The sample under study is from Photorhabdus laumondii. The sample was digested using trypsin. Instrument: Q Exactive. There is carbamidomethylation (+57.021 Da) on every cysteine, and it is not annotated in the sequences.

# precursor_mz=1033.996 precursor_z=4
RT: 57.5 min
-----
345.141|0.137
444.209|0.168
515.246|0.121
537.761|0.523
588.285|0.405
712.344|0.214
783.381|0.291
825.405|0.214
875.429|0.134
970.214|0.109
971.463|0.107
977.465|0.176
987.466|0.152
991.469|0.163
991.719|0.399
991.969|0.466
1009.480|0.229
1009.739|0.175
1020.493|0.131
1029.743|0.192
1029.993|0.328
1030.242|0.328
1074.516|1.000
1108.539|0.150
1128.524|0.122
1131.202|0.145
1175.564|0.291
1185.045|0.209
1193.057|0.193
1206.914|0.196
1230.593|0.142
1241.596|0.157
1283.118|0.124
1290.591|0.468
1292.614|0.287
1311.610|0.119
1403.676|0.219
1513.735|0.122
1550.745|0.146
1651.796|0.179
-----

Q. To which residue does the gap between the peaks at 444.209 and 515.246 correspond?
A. They sit 71.037 apart, and that matches alanine (A) (residue mass 71.037).

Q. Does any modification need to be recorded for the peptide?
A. The answer is no.

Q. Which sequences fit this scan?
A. VASGEAGGITQHIGAYHVETDSGMITFLDTPGHAAFTSMR
Match probability: 99%

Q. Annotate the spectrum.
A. [(345.141, "int ASGE"), (444.209, "b5+"), (515.246, "b6+"), (537.761, "y10++"), (588.285, "y11++"), (712.344, "y6+"), (783.381, "y7+"), (825.405, "b17++"), (977.465, "y9+"), (991.469, "y38++++"), (991.719, "y38++++ iso1"), (991.969, "y38++++ iso2"), (1020.493, "y19++"), (1029.743, "precursor-NH3++++"), (1029.993, "precursor-NH3++++ iso1"), (1030.242, "precursor-NH3++++ iso2"), (1074.516, "y10+"), (1108.539, "b12+"), (1128.524, "y21++"), (1131.202, "y31+++"), (1175.564, "y11+"), (1185.045, "b24++"), (1193.057, "y22++"), (1206.914, "y34+++"), (1230.593, "y35+++"), (1241.596, "b25++"), (1283.118, "b26-H2O++"), (1290.591, "y12+"), (1292.614, "y37+++"), (1403.676, "y13+"), (1550.745, "y14+"), (1651.796, "y15+")]